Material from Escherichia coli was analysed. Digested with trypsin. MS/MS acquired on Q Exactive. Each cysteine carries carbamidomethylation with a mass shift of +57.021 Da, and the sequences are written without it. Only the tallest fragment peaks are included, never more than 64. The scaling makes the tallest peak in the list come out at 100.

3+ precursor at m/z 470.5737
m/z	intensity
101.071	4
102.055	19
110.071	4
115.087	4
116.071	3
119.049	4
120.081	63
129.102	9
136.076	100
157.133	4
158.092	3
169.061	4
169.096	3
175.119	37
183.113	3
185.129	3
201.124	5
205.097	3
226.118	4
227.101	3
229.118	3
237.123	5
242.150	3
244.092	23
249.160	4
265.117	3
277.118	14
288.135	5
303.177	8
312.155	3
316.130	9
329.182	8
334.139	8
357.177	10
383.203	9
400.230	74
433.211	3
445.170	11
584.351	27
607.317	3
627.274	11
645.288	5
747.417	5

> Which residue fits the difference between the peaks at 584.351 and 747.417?
The two peaks differ by 163.066; this matches tyrosine (Y), residue mass 163.063.

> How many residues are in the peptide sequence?
It has 12 residues.

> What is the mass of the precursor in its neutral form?
1408.699 Da; that is (m/z − 1.00728) times 3.

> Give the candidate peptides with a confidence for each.
EGFEVTYLAPQR
Estimated confidence: high, 99%

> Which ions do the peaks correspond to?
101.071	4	immonium Q
102.055	19	a1
110.071	4	?
115.087	4	?
116.071	3	?
119.049	4	?
120.081	63	immonium F
129.102	9	?
136.076	100	immonium Y
157.133	4	int LA-CO
158.092	3	y1-NH3
169.061	4	b2-H2O
169.096	3	int AP
175.119	37	y1
183.113	3	int VT-H2O
185.129	3	int LA
201.124	5	int VT
205.097	3	int GF
226.118	4	int PQ
227.101	3	?
229.118	3	int EV
237.123	5	int TY-CO
242.150	3	?
244.092	23	?
249.160	4	?
265.117	3	int TY
277.118	14	int FE
288.135	5	?
303.177	8	y2
312.155	3	?
316.130	9	b3-H2O
329.182	8	?
334.139	8	b3
357.177	10	?
383.203	9	y3-NH3
400.230	74	y3
433.211	3	int GFEV
445.170	11	b4-H2O
584.351	27	y5
607.317	3	?
627.274	11	?
645.288	5	b6-H2O
747.417	5	y6

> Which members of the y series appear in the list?
y1, y2, y3, y5 and y6.

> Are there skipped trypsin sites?
Zero missed sites.